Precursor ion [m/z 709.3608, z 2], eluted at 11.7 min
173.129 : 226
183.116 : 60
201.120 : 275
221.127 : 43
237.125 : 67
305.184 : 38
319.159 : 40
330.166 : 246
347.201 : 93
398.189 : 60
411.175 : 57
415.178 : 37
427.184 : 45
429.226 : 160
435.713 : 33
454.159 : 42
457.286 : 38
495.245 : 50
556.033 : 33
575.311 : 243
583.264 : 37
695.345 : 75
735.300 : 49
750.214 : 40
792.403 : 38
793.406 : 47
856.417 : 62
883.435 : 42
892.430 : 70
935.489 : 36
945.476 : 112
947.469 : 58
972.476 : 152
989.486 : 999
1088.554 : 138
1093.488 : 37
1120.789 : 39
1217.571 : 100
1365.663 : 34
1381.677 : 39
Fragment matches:
  173.129 a2
  183.116 b2-H2O
  201.120 b2
  330.166 b3
  347.201 y3
  415.178 int(PTTD)
  429.226 b4
  495.245 y9 2+
  575.311 y5
  892.430 y8
  972.476 y9-NH3
  989.486 y9
  1088.554 y10
  1217.571 y11
Best hit: TVEVPTTDVETAR
P(correct): 0.99
Mods: none; Calculated monoisotopic mass: 1416.7096 Da; Neutral mass: 1416.707 Da; Residues whose order the peaks leave open: T1-V2, T6-D8, V9-E10, T11-R13

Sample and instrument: The sample comes from Halobacterium salinarum NRC-1. Peptides were generated by digestion with trypsin. Which instrument? maXis.